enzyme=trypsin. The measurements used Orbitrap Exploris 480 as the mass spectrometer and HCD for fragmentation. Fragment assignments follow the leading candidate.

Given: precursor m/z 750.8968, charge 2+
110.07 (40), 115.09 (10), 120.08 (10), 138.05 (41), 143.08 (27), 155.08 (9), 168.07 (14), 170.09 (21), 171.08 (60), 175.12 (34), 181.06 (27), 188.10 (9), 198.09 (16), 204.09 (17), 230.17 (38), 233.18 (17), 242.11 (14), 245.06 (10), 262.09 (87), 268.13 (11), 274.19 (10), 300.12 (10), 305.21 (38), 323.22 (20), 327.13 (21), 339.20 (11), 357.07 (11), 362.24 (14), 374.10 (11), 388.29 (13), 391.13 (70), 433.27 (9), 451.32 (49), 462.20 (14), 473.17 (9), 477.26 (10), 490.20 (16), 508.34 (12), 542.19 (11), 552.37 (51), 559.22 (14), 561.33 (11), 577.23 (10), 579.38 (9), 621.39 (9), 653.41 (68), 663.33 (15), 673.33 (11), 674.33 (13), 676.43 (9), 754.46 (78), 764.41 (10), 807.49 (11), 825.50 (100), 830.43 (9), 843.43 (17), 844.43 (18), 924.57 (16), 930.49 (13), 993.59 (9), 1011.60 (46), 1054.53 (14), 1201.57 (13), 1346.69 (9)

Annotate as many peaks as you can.
y1 = 451.32 | y2 = 552.37 | y3 = 653.41 | y4 = 754.46 | y5 = 825.50 | y6 = 924.57 | y7 = 1011.60 | b2 = 262.09 | b3 = 391.13 | b4 = 490.20 | b5 = 577.23 | y5-H2O = 807.49 | y7-H2O = 993.59 | b2-CH4SO = 198.09 | b2-NH3 = 245.06 | b3-CH4SO = 327.13 | b3-NH3 = 374.10 | b4-NH3 = 473.17 | b5-H2O = 559.22 | a4 = 462.20 | tag ion = 305.21

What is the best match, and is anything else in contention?
NM[+15.9949]EVSVATTTK[+304.2071] - high